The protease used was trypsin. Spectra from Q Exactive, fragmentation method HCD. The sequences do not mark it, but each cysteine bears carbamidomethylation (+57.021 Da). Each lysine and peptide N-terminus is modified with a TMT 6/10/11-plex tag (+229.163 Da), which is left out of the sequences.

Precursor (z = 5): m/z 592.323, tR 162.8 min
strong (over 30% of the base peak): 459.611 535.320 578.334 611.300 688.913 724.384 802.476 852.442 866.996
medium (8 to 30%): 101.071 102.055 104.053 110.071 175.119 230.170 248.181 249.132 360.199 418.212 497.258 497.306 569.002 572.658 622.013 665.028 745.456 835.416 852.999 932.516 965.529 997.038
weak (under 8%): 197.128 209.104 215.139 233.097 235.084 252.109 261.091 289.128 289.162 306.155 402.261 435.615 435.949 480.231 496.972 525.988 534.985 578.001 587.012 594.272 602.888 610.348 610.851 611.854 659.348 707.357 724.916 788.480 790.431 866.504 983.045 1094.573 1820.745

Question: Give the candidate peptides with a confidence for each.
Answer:
1. KKMEGDLNEMEIQLNHANR - 99%

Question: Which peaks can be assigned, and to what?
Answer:
- 175.119: y1
- 289.162: y2
- 360.199: y3
- 497.258: y4
- 249.132: y4 2+
- 611.300: y5
- 306.155: y5 2+
- 724.384: y6
- 852.442: y7
- 965.529: y8
- 1094.573: y9
- 602.888: b4 2+
- 402.261: b4 3+
- 688.913: b6 2+
- 459.611: b6 3+
- 745.456: b7 2+
- 497.306: b7 3+
- 802.476: b8 2+
- 535.320: b8 3+
- 866.996: b9 2+
- 578.334: b9 3+
- 932.516: b10 2+
- 622.013: b10 3+
- 997.038: b11 2+
- 665.028: b11 3+
- 480.231: y4-NH3
- 594.272: y5-NH3
- 707.357: y6-NH3
- 835.416: y7-NH3
- 418.212: y7-NH3 2+
- 209.104: internal HA
- 233.097: internal ME-CO
- 252.109: internal NH
- 261.091: internal ME
- 101.071: Q immonium
- 102.055: E immonium
- 104.053: M immonium
- 110.071: H immonium
- 230.170: tag ion

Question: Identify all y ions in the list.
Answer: y1, y2, y3, y4, y5, y6, y7, y8 and y9.

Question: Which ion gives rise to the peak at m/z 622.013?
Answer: That's b10 3+ at m/z 622.013, in other words the first 10 residues (KKMEGDLNEM), charge 3+.

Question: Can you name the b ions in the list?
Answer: b4, b6, b7, b8, b9, b10 and b11.